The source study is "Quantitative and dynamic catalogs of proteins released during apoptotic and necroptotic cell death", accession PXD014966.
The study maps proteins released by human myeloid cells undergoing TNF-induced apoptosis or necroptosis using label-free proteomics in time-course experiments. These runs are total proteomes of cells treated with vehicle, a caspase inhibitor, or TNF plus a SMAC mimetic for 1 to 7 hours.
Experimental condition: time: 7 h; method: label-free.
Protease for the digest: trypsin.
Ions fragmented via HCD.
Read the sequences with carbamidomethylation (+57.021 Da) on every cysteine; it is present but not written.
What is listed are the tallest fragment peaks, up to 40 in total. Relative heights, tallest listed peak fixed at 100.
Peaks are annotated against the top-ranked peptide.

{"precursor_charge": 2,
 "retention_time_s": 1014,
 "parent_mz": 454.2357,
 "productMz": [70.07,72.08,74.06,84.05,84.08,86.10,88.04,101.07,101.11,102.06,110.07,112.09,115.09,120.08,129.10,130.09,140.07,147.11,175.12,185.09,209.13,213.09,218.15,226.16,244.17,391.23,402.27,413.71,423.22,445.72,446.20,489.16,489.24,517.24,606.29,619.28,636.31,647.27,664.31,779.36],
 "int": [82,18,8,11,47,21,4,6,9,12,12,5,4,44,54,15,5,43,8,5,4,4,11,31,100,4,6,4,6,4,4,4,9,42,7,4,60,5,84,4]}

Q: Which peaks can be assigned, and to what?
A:
147.11 y1
244.17 y2
391.23 y3
446.20 b4
517.24 b5
664.31 b6
129.10 y1-H2O
130.09 y1-NH3
226.16 y2-H2O
647.27 b6-NH3
636.31 a6
445.72 precursor-NH3^2
70.07 Imm-P
84.08 Imm-K-NH3
88.04 Imm-D
101.11 Imm-K
112.09 Imm-R-NH3
120.08 Imm-F

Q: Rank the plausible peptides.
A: RDSSAFPK [99%]

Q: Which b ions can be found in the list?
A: b4, b5 and b6.

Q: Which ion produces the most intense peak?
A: m/z 244.17 = y2; the last 2 residues (PK), charge 1+.